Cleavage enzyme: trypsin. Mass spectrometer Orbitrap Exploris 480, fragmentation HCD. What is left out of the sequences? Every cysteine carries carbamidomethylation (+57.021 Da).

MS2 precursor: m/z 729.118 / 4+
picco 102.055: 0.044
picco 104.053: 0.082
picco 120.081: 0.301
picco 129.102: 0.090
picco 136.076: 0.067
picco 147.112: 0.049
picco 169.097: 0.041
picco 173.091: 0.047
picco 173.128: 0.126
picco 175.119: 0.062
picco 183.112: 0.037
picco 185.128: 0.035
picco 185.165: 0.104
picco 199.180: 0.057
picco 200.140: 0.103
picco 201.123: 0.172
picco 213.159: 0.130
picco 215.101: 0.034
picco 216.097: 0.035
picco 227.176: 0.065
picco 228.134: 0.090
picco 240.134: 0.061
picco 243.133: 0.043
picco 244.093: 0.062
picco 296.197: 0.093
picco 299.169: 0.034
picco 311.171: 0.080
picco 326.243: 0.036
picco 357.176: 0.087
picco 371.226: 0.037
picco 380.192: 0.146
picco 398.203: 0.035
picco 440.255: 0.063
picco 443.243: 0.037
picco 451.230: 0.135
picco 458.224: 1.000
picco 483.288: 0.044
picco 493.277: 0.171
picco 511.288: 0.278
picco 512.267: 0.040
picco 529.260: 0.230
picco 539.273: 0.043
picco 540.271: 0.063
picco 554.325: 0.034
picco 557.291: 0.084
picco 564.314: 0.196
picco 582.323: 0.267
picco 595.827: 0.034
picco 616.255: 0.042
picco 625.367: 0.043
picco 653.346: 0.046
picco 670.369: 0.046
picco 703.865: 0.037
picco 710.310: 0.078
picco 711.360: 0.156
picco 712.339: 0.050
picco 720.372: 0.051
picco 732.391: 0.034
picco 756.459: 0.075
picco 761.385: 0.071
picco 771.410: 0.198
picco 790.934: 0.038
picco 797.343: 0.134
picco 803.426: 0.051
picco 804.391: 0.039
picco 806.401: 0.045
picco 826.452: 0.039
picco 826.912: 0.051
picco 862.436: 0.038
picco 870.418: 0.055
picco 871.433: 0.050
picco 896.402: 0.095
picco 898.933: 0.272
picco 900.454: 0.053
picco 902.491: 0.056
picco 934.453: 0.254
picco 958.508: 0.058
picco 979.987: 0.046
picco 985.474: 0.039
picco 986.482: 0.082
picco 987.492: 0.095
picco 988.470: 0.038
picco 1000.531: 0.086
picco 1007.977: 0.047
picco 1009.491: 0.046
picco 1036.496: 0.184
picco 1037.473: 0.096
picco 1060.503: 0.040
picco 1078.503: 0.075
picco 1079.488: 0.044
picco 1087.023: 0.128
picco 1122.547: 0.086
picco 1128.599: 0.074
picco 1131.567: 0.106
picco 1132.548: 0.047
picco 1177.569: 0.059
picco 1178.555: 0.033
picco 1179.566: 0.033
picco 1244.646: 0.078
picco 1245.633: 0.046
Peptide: ISLENIATGFAGSMDTDYKKPGQLSNR (firm)
PTMs: none; Elemental formula: C125H201N35O43S; Calculated mass: 2912.4338 Da; Matched intensity: 33%; Backbone bonds with an ion: 17 of 26; Protein match: Aconitate hydratase (acnA, Q1MAL8); Protein's organism: Rhizobium johnstonii
Assignments: 102.055 immonium E | 104.053 immonium M | 120.081 immonium F | 136.076 immonium Y | 173.128 a2 | 175.119 y1 | 183.112 b2-H2O | 201.123 b2 | 216.097 AGS internal | 296.197 b3-H2O | 299.169 NIA internal | 357.176 LEN internal | 443.243 b4 | 539.273 b5-H2O | 540.271 b5-NH3 | 557.291 b5 | 595.827 y10(2+) | 653.346 y11(2+) | 670.369 b6 | 703.865 y12(2+) | 761.385 y13(2+) | 771.410 y7 | 826.912 y14(2+) | 870.418 y15(2+) | 898.933 y16(2+) | 934.453 y17(2+) | 1007.977 b19(2+) | 1036.496 y19(2+) | 1078.503 y20-NH3(2+) | 1087.023 y20(2+) | 1122.547 y21(2+)